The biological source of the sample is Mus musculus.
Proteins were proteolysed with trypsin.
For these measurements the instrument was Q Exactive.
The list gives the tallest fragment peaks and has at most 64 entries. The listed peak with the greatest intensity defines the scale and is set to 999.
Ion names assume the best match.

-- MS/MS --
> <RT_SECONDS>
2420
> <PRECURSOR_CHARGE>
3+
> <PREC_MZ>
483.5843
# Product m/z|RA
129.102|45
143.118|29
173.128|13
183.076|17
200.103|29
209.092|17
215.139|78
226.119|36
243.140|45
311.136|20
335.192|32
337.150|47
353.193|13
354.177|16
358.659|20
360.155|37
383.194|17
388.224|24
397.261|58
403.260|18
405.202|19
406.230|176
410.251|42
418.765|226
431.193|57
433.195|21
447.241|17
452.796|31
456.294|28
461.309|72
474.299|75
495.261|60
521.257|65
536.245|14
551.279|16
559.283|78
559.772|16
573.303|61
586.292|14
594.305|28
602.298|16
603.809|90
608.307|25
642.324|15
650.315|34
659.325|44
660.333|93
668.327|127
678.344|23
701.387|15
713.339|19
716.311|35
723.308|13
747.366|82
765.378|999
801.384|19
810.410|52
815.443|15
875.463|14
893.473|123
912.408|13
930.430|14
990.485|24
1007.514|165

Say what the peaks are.
765.378 [y7], 406.230 [y4], 1007.514 [y9], 668.327 [y6], 893.473 [y8], 660.333 [int. PFDAKT], 603.809 [y11++], 747.366 [y7-H2O], 215.139 [a2], 559.283 [y10-H2O++], 521.257 [y5], 495.261 [y9-H2O++], 431.193 [int. PFDA], 659.325 [y12-H2O++], 360.155 [int. PFD], 650.315 [y6-H2O], 335.192 [y3], 200.103 [int. AQ], 990.485 [y9-NH3], 383.194 [y7++], 447.241 [y8++], 559.772 [y10-NH3++], 875.463 [y8-H2O]

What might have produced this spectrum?
IEAQNKPFDAKTS, probability 99%

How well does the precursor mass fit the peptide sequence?
Theoretical m/z 483.5842; mass error +0.2 ppm.

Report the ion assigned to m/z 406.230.
Ion y4 is the peak at m/z 406.230: the last 4 residues (AKTS), charge 1+.

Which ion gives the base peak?
Assignment for m/z 765.378: y7, i.e. the last 7 residues (PFDAKTS), charge 1+.